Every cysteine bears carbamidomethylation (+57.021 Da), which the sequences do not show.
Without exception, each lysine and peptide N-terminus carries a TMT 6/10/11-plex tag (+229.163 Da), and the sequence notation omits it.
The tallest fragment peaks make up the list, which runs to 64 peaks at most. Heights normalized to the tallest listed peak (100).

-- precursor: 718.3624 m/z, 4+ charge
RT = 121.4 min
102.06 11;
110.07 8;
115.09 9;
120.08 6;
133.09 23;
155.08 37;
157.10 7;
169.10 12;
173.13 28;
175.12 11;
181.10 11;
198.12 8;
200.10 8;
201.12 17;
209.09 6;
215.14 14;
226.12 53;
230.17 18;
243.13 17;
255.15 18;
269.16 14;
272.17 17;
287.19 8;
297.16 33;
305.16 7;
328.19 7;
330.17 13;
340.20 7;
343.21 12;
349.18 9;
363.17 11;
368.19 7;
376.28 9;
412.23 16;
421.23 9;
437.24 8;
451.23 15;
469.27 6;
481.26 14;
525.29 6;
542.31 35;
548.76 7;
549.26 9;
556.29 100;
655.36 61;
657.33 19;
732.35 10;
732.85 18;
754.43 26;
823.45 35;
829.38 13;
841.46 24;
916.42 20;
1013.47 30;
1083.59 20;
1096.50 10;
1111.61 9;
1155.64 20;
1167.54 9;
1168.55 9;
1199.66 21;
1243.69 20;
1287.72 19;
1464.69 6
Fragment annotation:
- y1 +R, 175.12
- y2 +P, 272.17
- y3 +A, 343.21
- y5 +AQ, 542.31
- y6 +D, 657.33
- y8 +GD, 829.38
- y9 +S, 916.42
- y10 +P, 1013.47
- b1 +G, 287.19
- b4 +PGD, 556.29
- b5 +V, 655.36
- b6 +V, 754.43
- b7 +S, 841.46
- b9 +IE, 1083.59
- y2-NH3, 255.15
- y11-H3PO4, 1096.50
- y11-H3PO4++, 548.76
- y12-H3PO4, 1167.54
- y16-H3PO4++, 732.35
- b7-H2O, 823.45
- int PG, 155.08
- int AP, 169.10
- int SI-CO, 173.13
- int AQ, 200.10
- int SI, 201.12
- int IE-CO, 215.14
- int PGA, 226.12
- int IE, 243.13
- int QAP, 297.16
- int SIE, 330.17
- int AQAP, 368.19
- imm E, 102.06
- cleaved tag, 230.17
- y11-H3PO4++ isotope, 549.26
- y12-H3PO4 isotope, 1168.55
Shortlist:
1) GPGDVVSIEILPGAAAT[Phospho]PSGDDAQAPR	confident
Modifications: phosphorylation on T17
Molecular formula: C117[13C]4H198N32[15N]O45P
Theoretical neutral mass: 2869.4062 Da
Precursor mass error: +5.0 ppm
Intensity explained: 70%
Bond coverage: 14 of 26
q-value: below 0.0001
Measured neutral mass: 2869.420 Da
Order not fixed by the main ion series: P2-D4, I8-E9, I10-T17, G20-D21, A23-Q24

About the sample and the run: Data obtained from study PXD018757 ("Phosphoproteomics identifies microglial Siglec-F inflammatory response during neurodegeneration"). Sample source (organism): Mus musculus. Phosphoproteomics of mouse models of neurodegeneration (CK-p25, 5XFAD, Tau P301S) in hippocampus and cortex, compared with wild-type or control mice. TMT-multiplexed peptides were enriched for phosphotyrosine, MAPK/CDK substrate motifs or global phosphopeptides. Conditions of this sample: method: TMT labelled, phosphopeptide enrichment, LC-MS/MS. Digestion was done with trypsin. Fragmentation mode: HCD.